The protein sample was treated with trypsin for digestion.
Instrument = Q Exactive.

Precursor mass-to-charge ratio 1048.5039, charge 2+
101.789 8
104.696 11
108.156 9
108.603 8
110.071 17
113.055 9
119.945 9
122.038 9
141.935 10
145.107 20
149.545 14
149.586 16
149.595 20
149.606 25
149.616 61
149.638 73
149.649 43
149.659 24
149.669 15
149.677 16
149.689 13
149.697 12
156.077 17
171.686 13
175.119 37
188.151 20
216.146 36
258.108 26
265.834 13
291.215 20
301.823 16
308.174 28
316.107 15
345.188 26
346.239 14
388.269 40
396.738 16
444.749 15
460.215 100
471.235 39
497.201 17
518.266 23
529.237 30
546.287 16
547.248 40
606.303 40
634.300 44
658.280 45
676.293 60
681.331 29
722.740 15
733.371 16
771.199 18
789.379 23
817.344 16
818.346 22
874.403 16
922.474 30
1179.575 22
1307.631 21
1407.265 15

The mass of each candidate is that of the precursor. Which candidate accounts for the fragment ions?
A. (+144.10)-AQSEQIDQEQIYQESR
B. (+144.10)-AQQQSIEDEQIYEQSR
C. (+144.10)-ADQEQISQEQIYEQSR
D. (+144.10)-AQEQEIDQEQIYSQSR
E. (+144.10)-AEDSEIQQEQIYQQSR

Answer: E

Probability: 99%
Peak assignments: b3 (460.215); b5 (676.293); b5-H2O (658.280); b4 (547.248); y1 (175.119); b1 (216.146); y7 (922.474); b4-H2O (529.237); y5 (681.331); b2 (345.188); y4 (518.266); b6 (789.379); y9 (1179.575); y10 (1307.631); a1 (188.151)